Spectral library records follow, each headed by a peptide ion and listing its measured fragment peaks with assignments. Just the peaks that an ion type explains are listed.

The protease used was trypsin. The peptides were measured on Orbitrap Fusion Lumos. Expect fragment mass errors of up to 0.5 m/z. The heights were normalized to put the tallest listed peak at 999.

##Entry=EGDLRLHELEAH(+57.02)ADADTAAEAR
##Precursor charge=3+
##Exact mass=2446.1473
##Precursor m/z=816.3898
| m/z | I(rel) | assignment |
| --- | --- | --- |
| 246.2 | 147 | y2 |
| 475.8 | 70 | b8++ |
| 532.4 | 64 | b9++ |
| 571.3 | 49 | b5 |
| 593.0 | 370 | y11++ |
| 597.2 | 174 | b10++ |
| 618.4 | 178 | y6 |
| 628.4 | 349 | y12++ |
| 632.7 | 85 | b11++ |
| 692.9 | 97 | y13++ |
| 716.3 | 999 | y19+++ |
| 720.6 | 52 | b12-H2O++ |
| 729.6 | 400 | b12++ |
| 733.4 | 82 | y7 |
| 754.6 | 84 | y20+++ |
| 764.7 | 309 | b13++ |
| 773.8 | 180 | y21+++ |
| 804.5 | 240 | y8 or b7-NH3 |
| 810.6 | 601 | parent-H2O+++ |
| 822.3 | 209 | b14++ |
| 858.2 | 47 | b15++ |
| 882.5 | 62 | y16++ |
| 906.5 | 109 | b16-H2O++ |
| 915.7 | 223 | b16++ |
| 919.4 | 473 | y9 |
| 938.8 | 97 | y17++ |
| 950.6 | 190 | b8 |
| 957.2 | 102 | b17-H2O++ |
| 966.2 | 69 | b17++ |
| 990.4 | 691 | y10 |
| 1001.3 | 111 | b18++ |
| 1037.5 | 139 | b19++ |
| 1063.6 | 54 | b9 |
| 1101.8 | 274 | b20++ |
| 1164.7 | 62 | a10 |
| 1184.7 | 190 | y11 |
| 1192.7 | 282 | b10 |
| 1255.6 | 53 | y12 |
| 1263.7 | 498 | b11 |
ID confidence: highly likely, 90%